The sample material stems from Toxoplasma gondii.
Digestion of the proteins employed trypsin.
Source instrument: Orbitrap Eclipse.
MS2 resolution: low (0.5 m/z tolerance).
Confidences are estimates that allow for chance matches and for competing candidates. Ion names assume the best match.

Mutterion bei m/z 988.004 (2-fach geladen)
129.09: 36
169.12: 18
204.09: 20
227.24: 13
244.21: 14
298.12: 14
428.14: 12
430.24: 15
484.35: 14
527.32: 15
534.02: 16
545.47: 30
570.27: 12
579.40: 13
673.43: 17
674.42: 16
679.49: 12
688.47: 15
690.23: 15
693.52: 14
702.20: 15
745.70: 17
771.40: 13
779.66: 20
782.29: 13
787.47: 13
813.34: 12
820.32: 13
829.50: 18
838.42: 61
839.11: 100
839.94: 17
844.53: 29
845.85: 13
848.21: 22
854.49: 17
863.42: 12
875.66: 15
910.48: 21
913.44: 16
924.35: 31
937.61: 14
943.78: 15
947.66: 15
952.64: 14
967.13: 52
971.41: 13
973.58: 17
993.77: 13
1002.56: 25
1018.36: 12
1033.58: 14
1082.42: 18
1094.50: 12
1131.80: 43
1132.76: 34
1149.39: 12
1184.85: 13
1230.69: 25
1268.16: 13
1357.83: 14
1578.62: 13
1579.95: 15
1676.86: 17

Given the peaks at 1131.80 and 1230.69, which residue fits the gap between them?
Taking the difference yields 98.89, in agreement with valine (V), residue mass 99.07.

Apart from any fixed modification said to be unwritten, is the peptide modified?
Nope.

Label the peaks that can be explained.
* 204.09 = y2
* 430.24 = y4
* 527.32 = y5-H2O
* 545.47 = y5
* 570.27 = a7
* 674.42 = y6
* 787.47 = y7
* 838.42 = y17++
* 844.53 = b9 or y8
* 913.44 = b10-H2O
* 973.58 = y9
* 1002.56 = b11
* 1131.80 = y11
* 1132.76 = y11 iso1
* 1230.69 = y12

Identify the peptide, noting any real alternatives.
LGEPGGSFVSAEGLEDLLKG
P(correct): 99%